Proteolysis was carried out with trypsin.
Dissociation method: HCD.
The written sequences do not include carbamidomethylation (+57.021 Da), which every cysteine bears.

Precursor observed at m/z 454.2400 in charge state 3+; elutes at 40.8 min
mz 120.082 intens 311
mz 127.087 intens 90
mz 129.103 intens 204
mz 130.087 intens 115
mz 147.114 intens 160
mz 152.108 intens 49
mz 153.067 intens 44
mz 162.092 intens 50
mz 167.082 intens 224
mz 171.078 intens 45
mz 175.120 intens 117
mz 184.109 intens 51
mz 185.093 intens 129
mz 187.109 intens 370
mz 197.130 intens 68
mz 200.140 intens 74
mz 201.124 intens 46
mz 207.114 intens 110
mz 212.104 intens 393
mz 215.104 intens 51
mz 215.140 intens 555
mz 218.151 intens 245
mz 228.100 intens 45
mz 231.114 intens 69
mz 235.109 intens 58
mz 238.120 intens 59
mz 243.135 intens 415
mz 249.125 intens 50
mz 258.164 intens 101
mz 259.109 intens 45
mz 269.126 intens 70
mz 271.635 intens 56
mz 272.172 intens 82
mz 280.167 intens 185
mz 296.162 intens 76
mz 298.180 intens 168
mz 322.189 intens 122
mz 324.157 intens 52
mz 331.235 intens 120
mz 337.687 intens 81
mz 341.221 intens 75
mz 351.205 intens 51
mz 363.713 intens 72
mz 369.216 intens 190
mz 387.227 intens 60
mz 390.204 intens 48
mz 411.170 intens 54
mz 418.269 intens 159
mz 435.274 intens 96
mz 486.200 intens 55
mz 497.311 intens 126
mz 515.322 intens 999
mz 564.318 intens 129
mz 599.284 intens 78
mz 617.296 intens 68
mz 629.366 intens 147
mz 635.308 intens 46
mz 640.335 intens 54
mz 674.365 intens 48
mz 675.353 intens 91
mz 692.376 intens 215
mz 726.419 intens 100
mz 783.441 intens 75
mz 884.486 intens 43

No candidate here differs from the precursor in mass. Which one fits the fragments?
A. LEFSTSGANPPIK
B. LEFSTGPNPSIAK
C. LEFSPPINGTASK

LEFSTGPNPSIAK, labeled B.

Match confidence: 0.90
Peak assignments:
- F immonium, 120.08
- y1-H2O, 129.10
- y1-NH3, 130.09
- y1, 147.11
- internal PS-H2O, 167.08
- internal PN-CO, 184.11
- internal PS, 185.09
- y2-H2O, 200.14
- y2-NH3, 201.12
- internal FS-CO, 207.11
- internal PN, 212.10
- a2, 215.14
- y2, 218.15
- internal FS, 235.11
- b2, 243.14
- y5 2+, 258.16
- internal GPN, 269.13
- internal PSI-H2O, 280.17
- internal PSI, 298.18
- y3, 331.24
- y7 2+, 363.71
- internal PSIA, 369.22
- b3, 390.20
- y4, 418.27
- y5-H2O, 497.31
- y5, 515.32
- b6-H2O, 617.30
- y6, 629.37
- b6, 635.31
- y7, 726.42
- y8, 783.44
- y9, 884.49